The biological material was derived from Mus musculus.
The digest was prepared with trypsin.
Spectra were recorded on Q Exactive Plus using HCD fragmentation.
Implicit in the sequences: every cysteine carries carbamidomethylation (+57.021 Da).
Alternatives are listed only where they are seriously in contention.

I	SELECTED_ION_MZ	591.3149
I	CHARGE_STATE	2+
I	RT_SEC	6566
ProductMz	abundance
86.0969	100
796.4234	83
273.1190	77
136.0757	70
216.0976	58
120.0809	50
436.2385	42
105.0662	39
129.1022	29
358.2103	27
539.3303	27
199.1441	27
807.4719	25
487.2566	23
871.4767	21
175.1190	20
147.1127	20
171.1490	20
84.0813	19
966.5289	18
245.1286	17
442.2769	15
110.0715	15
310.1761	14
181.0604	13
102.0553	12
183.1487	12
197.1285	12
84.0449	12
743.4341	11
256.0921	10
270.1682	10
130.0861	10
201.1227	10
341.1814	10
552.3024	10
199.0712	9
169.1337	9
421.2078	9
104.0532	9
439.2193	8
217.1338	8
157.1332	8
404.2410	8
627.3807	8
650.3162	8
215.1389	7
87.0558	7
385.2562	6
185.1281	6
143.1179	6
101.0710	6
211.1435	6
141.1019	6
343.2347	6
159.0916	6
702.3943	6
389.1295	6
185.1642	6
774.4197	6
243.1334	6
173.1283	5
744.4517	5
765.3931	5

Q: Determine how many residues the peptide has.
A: 10 residues long.

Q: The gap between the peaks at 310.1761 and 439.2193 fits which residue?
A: The gap comes to 129.0432. The residue that fits is glutamate (E), residue mass 129.0426.

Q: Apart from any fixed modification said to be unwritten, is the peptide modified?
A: None to report.

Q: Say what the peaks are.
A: imm. L/I at 86.0969, y6 at 796.4234, b3 at 273.1190, imm. Y at 136.0757, b2 at 216.0976, imm. F at 120.0809, y1-H2O at 129.1022, internal IPF at 358.2103, internal PFLE at 487.2566, y1 at 147.1127, imm. K-NH3 at 84.0813, y8 at 966.5289, internal PF at 245.1286, y2 at 310.1761, imm. E at 102.0553, internal IP-CO at 183.1487, imm. E-H2O at 84.0449, b3-NH3 at 256.0921, y1-NH3 at 130.0861, y5-H2O(2+) at 341.1814, y4 at 552.3024, b2-NH3 at 199.0712, y3-H2O at 421.2078, y3 at 439.2193, internal PF-CO at 217.1338, internal PFLEY at 650.3162, internal LE-CO at 215.1389, imm. Q at 101.0710, internal IP at 211.1435, internal LE at 243.1334

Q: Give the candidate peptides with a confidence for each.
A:
#1 SQGIPFLEYK (confidence 0.99)

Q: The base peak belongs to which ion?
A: m/z 86.0969 corresponds to imm. L/I, i.e. the immonium ion of leucine or isoleucine.